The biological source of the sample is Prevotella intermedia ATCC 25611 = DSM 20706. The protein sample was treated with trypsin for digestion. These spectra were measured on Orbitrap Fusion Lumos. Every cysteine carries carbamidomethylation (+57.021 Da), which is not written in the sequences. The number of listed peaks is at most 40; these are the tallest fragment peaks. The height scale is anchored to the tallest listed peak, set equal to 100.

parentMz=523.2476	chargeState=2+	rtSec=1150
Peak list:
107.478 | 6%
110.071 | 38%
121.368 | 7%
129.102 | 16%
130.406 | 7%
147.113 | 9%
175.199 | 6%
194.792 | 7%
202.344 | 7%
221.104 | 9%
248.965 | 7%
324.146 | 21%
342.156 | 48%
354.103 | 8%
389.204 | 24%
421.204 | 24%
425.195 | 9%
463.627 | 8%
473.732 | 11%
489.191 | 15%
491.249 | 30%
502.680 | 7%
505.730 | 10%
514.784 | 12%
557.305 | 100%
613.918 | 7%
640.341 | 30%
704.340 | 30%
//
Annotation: 110.071: immonium H | 324.146: b3-H2O | 342.156: b3 | 389.204: y7-CH4SO 2+ | 421.204: y7 2+ | 425.195: b4-CH4SO | 489.191: b4 | 491.249: prec-CH4SO 2+ | 557.305: y5 | 640.341: y6-CH4SO | 704.340: y6
Peptide: GFHM[Oxidation]PTPSR [highly likely]
PTMs: oxidation on M4; Molecular formula: C45H68N14O13S; Calculated mass: 1044.4811 Da; Mass error: -0.4 ppm; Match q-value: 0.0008; Measured neutral mass: 1044.481 Da